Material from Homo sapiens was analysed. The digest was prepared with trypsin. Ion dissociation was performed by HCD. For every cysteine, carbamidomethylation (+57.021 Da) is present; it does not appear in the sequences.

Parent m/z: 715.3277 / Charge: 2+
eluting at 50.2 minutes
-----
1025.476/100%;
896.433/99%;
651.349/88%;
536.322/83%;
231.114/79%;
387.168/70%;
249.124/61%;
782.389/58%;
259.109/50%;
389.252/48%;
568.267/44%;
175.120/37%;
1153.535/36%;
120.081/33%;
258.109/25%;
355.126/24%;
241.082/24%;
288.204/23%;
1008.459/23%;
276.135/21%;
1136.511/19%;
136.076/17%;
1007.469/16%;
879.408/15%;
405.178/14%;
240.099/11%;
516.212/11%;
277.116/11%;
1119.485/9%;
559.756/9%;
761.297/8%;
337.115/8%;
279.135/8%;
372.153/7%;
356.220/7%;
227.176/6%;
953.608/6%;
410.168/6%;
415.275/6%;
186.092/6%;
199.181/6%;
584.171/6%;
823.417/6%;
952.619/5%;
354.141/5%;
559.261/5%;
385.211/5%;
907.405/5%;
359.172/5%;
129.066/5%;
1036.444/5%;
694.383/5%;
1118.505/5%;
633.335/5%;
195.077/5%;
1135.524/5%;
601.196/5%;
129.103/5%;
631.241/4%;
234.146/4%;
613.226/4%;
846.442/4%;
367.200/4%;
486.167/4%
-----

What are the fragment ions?
y1 +R: 175.120
y2 +I: 288.204
y3 +T: 389.252
y4 +F: 536.322
y5 +D: 651.349
y6 +M: 782.389
y7 +N: 896.433
y8 +E: 1025.476
y9 +Q: 1153.535
b2 +EF: 277.116
b3 +Q: 405.178
y5-H2O: 633.335
y7-NH3: 879.408
y8-H2O: 1007.469
y8-NH3: 1008.459
y9-H2O: 1135.524
y9-NH3: 1136.511
y9-H2O++: 568.267
b2-H2O: 259.109
b3-H2O: 387.168
b4-H2O: 516.212
b5-NH3: 631.241
b6-H2O: 761.297
a2: 249.124
int(QE-H2O): 240.099
int(QE): 258.109
int(FQ): 276.135
int(QEN-H2O): 354.141
int(QEN): 372.153
imm F: 120.081

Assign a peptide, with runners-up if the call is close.
EFQENMDFTIR
Certainty: 0.99

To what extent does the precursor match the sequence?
+4.5 ppm, based on a calculated m/z of 715.3245.

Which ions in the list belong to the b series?
b2 and b3.

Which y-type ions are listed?
y1, y2, y3, y4, y5, y6, y7, y8 and y9.